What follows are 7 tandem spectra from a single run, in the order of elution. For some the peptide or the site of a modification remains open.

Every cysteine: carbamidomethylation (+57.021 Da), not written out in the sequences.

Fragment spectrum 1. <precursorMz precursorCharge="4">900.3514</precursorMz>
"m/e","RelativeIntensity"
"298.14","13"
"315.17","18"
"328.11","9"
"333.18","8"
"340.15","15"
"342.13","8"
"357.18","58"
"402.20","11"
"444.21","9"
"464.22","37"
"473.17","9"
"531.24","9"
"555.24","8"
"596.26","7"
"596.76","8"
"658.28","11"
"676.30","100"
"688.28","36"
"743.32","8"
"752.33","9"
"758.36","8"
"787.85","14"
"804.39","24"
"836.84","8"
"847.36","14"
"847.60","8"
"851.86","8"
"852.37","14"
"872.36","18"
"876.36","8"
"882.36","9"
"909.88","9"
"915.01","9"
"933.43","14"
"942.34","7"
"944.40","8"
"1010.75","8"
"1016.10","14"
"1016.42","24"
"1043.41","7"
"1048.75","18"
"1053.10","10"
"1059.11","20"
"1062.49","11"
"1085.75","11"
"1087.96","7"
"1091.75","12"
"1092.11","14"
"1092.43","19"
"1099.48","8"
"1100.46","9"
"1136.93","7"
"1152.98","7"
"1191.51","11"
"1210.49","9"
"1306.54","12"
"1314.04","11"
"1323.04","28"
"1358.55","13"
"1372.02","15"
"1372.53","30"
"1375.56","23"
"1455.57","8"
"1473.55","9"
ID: NLESEGKPEDEGS[Phospho]TEDEAKS[Phospho]DEEEKPDMEGK
Confidence in the match: favoured, 65%
Close rivals: NLESEGKPEDEGST[Phospho]EDEAKS[Phospho]DEEEKPDMEGK (outside chance, 35%)
The doubt is over which residue is modified.
Neutral mass: 3597.376 Da
Fragment annotation under the best match: y6 (676.30), b3 (357.18), y4 (464.22), y12-H3PO4 2+ (688.28), y24-H3PO4 2+ 13C (1372.53), y7 (804.39), y12-H3PO4 (1375.56), y3-H2O (315.17), b3-NH3 (340.15), y24-H3PO4 2+ (1372.02), y14-H3PO4 2+ (787.85), y8 (933.43), y15-H3PO4 2+ (852.37), y11 (1306.54), y10 (1191.51), y6-H2O (658.28), int SEGK (402.20), y12 (1473.55), y16-H3PO4 2+ (909.88), b4 (444.21), y13-H3PO4 2+ (752.33), int PDME (473.17), b10 (1099.48), b7 (758.36), int PED (342.13), y3 (333.18), y10 2+ 13C (596.76), b5-H2O (555.24), y14 2+ (836.84), y20-H3PO4 2+ (1136.93), y10 2+ (596.26)

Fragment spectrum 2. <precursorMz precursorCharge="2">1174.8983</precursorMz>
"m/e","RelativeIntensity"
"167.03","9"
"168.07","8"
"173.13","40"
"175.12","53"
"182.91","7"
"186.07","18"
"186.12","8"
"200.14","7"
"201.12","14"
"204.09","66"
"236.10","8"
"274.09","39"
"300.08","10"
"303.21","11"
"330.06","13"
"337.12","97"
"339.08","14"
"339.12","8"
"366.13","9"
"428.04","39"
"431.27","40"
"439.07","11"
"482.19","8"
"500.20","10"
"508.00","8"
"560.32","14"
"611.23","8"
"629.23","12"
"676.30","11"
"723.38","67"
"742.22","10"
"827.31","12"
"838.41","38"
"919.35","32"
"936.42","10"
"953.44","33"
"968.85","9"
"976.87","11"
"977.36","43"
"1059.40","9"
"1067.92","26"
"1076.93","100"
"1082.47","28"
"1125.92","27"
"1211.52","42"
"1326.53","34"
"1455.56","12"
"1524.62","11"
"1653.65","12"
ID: no peptide assigned
Neutral mass: 2347.782 Da

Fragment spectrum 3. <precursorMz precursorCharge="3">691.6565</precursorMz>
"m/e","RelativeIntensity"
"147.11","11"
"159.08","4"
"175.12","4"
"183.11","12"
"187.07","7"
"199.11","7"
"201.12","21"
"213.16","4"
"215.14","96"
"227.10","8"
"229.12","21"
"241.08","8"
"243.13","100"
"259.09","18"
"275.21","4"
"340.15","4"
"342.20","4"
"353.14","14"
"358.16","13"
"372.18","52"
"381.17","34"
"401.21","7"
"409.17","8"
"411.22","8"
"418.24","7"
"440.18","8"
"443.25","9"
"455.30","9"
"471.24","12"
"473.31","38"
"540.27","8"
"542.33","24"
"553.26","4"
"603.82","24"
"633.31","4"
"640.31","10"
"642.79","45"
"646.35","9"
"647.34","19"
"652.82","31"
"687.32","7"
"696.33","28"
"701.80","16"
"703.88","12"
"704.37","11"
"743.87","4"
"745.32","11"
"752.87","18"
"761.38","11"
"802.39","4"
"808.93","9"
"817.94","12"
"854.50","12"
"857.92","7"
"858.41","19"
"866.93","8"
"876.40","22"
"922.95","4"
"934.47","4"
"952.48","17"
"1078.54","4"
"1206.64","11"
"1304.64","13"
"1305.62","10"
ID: IEEVLSPEGS[Phospho]PSKS[Phospho]PTKK
Confidence in the match: secure, 98%
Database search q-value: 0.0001 | Neutral mass: 2071.948 Da
Fragment annotation: b2 (243.13), a2 (215.14), b3 (372.18), y4 (473.31), y12-H3PO4 2+ (652.82), y13-H3PO4 2+ (696.33), y5-H3PO4 (542.33), int LS (201.12), int EV (229.12), y14-H3PO4 2+ (752.87), int EE (259.09), y8 (952.48), y12 2+ (701.80), int EEV (358.16), int LS-H2O (183.11), y8-H3PO4 (854.50), b4 (471.24), y13 2+ (745.32), y1 (147.11), y5 (640.31), y4-H2O (455.30), a4 (443.25), int EE-H2O (241.08), int PE (227.10), y16-H3PO4 2+ (866.93), int EG (187.07), int PT (199.11), y10-H3PO4 (1078.54), int EVL (342.20), y8-H2O (934.47), int EEV-H2O (340.15), int EG-CO (159.08), y2 (275.21), int VL (213.16)

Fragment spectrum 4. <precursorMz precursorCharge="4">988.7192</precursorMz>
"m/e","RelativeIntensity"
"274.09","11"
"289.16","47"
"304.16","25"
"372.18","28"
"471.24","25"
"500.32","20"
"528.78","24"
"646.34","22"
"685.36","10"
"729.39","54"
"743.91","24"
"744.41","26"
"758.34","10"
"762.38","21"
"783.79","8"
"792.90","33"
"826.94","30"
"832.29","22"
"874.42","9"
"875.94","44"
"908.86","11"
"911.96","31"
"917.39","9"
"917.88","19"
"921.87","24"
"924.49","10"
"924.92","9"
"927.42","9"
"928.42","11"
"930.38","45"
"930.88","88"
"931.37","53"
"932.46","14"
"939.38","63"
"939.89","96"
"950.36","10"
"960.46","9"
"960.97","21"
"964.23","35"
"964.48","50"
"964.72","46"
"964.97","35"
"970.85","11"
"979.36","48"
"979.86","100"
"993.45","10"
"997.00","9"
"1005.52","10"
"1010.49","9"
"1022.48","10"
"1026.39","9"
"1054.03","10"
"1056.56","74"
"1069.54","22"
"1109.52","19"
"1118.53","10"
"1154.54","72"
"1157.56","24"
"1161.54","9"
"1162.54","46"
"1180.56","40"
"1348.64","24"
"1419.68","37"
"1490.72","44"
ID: unassigned
Neutral mass: 3950.848 Da

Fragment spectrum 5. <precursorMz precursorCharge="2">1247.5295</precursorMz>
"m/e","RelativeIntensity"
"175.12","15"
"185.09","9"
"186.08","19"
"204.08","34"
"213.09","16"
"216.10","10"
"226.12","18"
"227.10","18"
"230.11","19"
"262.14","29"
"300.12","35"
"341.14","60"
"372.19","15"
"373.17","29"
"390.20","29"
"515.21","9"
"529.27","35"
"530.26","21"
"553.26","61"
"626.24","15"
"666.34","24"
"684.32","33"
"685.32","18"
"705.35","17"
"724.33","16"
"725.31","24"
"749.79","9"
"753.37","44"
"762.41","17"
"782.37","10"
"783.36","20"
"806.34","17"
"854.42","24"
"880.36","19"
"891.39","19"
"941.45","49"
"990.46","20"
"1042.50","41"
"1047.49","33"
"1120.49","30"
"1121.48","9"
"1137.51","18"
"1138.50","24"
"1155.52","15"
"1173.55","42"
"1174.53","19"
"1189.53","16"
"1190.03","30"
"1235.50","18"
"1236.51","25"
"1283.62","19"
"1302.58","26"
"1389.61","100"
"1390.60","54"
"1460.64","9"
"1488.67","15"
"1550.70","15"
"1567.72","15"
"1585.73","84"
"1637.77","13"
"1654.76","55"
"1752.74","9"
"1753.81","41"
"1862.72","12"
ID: QSSPDQVS[Phospho]PVSEMTSTSLYQDK
Confidence in the match: probable, 90%
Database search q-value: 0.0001 | Neutral mass: 2493.044 Da
Fragment annotation: y12 (1389.61), y14 (1585.73), y4 (553.26), int PDQ (341.14), y15-H3PO4 (1654.76), y8 (941.45), y6 (753.37), y10 (1173.55), y9 (1042.50), y16-H3PO4 (1753.81), int SPD (300.12), y19-H3PO4 2+ (1047.49), y3-NH3 (373.17), y3 (390.20), y2 (262.14), y11 (1302.58), y7 (854.42), y5 (666.34), b7-NH3 (725.31), int PD (213.09), y13 (1488.67), b6-NH3 (626.24), y14-H2O (1567.72), y3-H2O (372.19), y10-H2O (1155.52), b2 (216.10), y15 (1752.74), int SP (185.09), b5 (515.21)

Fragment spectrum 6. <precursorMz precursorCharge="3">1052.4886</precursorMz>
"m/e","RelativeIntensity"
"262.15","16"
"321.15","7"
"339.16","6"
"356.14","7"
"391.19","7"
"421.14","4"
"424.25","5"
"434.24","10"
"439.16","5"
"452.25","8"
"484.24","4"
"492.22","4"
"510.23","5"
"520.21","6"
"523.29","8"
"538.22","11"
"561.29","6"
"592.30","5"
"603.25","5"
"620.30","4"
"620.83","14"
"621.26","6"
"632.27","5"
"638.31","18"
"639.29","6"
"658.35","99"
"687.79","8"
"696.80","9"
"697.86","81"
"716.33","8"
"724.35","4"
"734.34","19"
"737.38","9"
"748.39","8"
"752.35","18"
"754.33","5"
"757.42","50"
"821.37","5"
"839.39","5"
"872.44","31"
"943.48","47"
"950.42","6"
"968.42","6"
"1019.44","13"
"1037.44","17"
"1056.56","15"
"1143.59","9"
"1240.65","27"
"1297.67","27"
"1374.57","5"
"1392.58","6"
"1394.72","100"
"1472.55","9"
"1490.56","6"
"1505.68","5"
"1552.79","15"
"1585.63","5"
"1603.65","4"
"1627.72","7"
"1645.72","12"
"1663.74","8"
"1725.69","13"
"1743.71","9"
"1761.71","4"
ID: no reliable match
Neutral mass: 3154.444 Da

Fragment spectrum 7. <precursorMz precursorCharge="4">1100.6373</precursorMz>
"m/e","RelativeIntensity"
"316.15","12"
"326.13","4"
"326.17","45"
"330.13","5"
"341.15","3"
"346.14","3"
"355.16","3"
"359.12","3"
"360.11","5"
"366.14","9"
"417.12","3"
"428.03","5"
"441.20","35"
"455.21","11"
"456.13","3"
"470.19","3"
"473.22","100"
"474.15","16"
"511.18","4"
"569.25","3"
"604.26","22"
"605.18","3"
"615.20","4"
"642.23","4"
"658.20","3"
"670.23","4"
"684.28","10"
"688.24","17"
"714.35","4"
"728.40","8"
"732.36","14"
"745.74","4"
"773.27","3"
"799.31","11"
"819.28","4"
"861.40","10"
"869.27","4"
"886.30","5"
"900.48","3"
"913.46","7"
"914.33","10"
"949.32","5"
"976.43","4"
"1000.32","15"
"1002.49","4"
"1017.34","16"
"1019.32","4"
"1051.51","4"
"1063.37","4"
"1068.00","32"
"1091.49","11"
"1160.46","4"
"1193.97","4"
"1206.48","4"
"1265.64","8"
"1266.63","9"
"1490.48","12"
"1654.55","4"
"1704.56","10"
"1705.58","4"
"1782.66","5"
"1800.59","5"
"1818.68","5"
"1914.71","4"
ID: no reliable match
Neutral mass: 4398.520 Da

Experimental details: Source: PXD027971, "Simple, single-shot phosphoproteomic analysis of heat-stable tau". The study's record names Macaca mulatta and Rattus norvegicus. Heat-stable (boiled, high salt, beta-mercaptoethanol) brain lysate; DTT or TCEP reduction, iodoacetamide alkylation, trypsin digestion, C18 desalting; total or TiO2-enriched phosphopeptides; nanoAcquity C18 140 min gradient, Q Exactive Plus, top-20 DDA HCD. Digestion of the proteins employed trypsin.